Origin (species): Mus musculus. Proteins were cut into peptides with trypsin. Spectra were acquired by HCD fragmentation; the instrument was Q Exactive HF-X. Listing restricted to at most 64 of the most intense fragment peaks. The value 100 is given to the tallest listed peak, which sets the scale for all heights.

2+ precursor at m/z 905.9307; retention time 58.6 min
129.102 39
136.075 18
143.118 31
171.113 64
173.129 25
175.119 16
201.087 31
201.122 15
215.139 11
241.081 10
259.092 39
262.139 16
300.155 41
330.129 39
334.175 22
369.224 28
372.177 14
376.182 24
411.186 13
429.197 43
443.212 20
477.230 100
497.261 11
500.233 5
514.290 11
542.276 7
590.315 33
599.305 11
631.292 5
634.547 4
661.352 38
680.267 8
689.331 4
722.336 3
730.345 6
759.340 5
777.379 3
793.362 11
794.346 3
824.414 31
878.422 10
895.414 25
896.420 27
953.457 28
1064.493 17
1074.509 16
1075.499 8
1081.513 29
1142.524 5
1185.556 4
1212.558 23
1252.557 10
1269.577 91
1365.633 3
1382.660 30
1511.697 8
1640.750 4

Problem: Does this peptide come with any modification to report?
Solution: No modifications to list.

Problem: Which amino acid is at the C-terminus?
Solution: K, that is, lysine.

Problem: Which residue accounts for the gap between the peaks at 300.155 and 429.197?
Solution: The gap is 129.042, which matches glutamate (E), residue mass 129.043.

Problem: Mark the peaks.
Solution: 262.14: y2, 376.18: y3, 477.23: y4, 590.32: y5, 661.35: y6, 824.41: y7, 953.46: y8, 1081.51: y9, 1212.56: y10, 1269.58: y11, 1382.66: y12, 1511.70: y13, 1640.75: y14, 171.11: b2, 300.16: b3, 429.20: b4, 542.28: b5, 599.31: b6, 730.35: b7, 129.10: y1-H2O, 1064.49: y9-NH3, 1252.56: y11-NH3, 1365.63: y12-NH3, 411.19: b4-H2O, 143.12: a2, 514.29: a5, 201.09: int AE, 215.14: int IT, 241.08: int EE-H2O, 259.09: int EE, 330.13: int AEE, 372.18: int EEL, 443.21: int AEEL, 136.08: imm. Y

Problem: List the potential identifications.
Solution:
* VAEELGMQEYAITNDK 99%

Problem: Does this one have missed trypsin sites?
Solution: Count: 0.